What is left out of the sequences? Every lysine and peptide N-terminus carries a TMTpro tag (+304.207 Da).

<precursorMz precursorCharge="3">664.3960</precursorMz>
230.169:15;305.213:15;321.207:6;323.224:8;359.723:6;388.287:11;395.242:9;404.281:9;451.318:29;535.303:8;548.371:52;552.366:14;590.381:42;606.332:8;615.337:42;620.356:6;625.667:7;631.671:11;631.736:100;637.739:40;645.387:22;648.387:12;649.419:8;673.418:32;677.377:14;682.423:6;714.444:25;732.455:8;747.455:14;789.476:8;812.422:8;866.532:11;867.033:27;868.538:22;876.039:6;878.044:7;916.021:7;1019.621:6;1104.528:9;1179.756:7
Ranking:
* TEIVKPS[+79.9663]PK (0.99)
Elemental formula: C69[13C]21H155N14[15N]6O26P
Calculated monoisotopic mass: 1990.1686 Da
Intensity explained: 49%
Measured neutral mass: 1990.166 Da
Cleavage: one end was not made by the enzyme
Order not fixed by the main ion series: T1-E2, P6-S7
Matched peaks: 305.213 = intact tag; 451.318 = y1; 535.303 = b2; 548.371 = y2; 590.381 = b5++; 631.736 = p-H3PO4+++; 648.387 = b3; 673.418 = b7-H3PO4++; 714.444 = y4-H3PO4; 747.455 = b4; 812.422 = y4; 1179.756 = b5

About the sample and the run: Conditions of this sample: fraction: 1. Digestion protease: trypsin. The fragmentation method was HCD.